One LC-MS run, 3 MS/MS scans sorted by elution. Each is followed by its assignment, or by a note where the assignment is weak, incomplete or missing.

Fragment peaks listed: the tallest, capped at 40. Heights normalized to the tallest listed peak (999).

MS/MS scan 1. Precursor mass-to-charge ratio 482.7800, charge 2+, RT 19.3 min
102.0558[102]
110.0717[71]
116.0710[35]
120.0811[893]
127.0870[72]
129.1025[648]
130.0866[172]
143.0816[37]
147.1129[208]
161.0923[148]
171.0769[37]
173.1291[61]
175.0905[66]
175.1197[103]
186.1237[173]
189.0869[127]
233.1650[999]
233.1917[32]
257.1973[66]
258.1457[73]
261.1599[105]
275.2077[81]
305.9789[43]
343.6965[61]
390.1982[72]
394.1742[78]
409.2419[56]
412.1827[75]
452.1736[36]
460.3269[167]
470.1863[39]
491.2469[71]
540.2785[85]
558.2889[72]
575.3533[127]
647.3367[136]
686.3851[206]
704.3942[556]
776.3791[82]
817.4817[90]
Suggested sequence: FIEDGKKK [90%]
Intensity explained: 75%
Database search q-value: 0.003
Residues whose order the peaks leave open: G5-K6
Fragment ions:
102.0558 imm E
120.0811 imm F
129.1025 y1-H2O
130.0866 y1-NH3
147.1129 y1
186.1237 internal GK
233.1650 a2
257.1973 y2-H2O
261.1599 b2
275.2077 y2
343.6965 y6-H2O^2+
390.1982 b3
409.2419 y7^2+
460.3269 y4
575.3533 y5
686.3851 y6-H2O
704.3942 y6
817.4817 y7

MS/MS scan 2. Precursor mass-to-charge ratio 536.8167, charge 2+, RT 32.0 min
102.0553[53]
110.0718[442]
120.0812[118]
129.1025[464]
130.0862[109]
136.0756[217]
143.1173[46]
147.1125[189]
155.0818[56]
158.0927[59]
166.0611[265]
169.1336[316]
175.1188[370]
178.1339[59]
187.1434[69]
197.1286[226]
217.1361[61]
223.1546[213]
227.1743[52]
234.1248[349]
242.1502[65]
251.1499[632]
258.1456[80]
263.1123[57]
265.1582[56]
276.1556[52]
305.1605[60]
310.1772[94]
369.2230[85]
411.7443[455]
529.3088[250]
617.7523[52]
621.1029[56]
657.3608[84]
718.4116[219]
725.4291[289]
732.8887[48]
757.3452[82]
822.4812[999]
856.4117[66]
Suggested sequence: LHPPVPAVSR [75%]; alternatively another sequence or form [25%]
Fragment ions:
110.0718 imm H
158.0927 y1-NH3
169.1336 internal PV-CO
175.1188 y1
197.1286 internal PV
223.1546 a2
251.1499 b2
258.1456 internal AVS
265.1582 y5^2+
411.7443 y8^2+
529.3088 y5
725.4291 y7
822.4812 y8

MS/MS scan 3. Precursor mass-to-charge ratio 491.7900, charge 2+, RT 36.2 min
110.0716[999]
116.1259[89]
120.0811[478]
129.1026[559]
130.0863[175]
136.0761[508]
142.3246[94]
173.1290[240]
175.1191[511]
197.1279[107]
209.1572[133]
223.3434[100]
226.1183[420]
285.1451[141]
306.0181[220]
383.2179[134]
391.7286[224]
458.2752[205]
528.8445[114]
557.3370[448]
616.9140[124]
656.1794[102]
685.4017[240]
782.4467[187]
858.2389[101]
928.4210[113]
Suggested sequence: SIPQVSPVR [90%]
Intensity explained: 32%
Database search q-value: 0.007
Residues whose order the peaks leave open: S1-I2, S6-V8
Fragment ions:
173.1290 a2
175.1191 y1
383.2179 y7-NH3^2+
391.7286 y7^2+
458.2752 y4
557.3370 y5
685.4017 y6
782.4467 y7

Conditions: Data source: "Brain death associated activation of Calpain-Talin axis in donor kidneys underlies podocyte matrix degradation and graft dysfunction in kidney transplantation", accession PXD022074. Taxonomy: Homo sapiens. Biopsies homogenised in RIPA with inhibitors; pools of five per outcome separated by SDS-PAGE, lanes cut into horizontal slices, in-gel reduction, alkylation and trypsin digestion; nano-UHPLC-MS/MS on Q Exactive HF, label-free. Protease for the digest: trypsin. The instrument in this experiment was Q Exactive HF.